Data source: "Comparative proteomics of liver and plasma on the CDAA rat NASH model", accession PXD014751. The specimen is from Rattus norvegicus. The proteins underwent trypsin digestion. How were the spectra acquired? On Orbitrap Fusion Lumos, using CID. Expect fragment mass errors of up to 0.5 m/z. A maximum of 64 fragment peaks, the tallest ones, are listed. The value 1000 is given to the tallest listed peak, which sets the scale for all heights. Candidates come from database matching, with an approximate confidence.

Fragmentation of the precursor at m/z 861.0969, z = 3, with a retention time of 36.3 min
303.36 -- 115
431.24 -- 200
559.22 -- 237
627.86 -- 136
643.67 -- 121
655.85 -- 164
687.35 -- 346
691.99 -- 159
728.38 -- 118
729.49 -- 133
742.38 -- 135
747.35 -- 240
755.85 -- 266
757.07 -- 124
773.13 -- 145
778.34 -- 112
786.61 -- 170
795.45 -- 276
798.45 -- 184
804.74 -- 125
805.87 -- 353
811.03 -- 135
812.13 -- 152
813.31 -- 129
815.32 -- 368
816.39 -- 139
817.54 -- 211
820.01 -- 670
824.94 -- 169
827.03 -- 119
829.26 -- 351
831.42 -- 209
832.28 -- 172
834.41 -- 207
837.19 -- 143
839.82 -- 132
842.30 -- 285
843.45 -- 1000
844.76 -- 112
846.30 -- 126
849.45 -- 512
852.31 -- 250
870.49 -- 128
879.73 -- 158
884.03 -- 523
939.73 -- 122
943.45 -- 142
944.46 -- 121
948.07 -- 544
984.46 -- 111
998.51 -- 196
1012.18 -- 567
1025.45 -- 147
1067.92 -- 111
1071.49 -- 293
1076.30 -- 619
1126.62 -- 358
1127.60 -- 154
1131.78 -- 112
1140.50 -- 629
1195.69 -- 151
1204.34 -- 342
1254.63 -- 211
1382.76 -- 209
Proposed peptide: (tmt)-QQQQQQQQQQQQQQQQQR
Conf.: confident
Precursor error: -0.6 ppm; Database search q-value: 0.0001; Observed mass: 2580.269 Da; Peptide ends: one end was not made by the enzyme
Labelled peaks: 431.24 -> y3, 559.22 -> y4, 687.35 -> y5, 691.99 -> b9^2+, 728.38 -> y11^2+, 742.38 -> b4, 755.85 -> b10^2+, 811.03 -> b11-H2O^2+, 815.32 -> y6, 816.39 -> y6 isotope, 820.01 -> b11^2+, 870.49 -> b5, 884.03 -> b12^2+, 943.45 -> y7, 948.07 -> b13^2+, 984.46 -> y15^2+, 998.51 -> b6, 1012.18 -> b14^2+, 1071.49 -> y8, 1076.30 -> b15^2+, 1126.62 -> b7, 1127.60 -> b7 isotope, 1140.50 -> b16^2+, 1204.34 -> b17^2+, 1254.63 -> b8, 1382.76 -> b9